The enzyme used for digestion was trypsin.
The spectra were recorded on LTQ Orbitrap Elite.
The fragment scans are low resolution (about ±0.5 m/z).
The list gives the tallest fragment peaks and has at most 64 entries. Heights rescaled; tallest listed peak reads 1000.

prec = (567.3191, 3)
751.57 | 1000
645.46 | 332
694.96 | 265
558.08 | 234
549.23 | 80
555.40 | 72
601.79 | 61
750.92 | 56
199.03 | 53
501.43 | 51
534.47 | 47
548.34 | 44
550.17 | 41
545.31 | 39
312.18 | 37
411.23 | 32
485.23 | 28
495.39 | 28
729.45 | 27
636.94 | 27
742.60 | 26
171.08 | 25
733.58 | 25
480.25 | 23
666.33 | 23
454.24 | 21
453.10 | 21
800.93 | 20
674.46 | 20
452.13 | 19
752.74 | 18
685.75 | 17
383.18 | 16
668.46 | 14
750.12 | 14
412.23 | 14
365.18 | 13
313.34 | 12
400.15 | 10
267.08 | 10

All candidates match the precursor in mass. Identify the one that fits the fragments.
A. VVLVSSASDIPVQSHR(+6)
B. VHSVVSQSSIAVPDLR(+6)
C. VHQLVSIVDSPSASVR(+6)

A fits best. How many b and y ions match? 12 for A, 3 for B and 5 for C.

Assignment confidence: 0.99
Peak identities:
y6+	729.45
y10++	558.08
y11++	601.79
y12++	645.46
y13++	694.96
y14++	751.57
b2+	199.03
b3+	312.18
b4+	411.23
y10-H2O++	549.23
b5-H2O+	480.25
a2+	171.08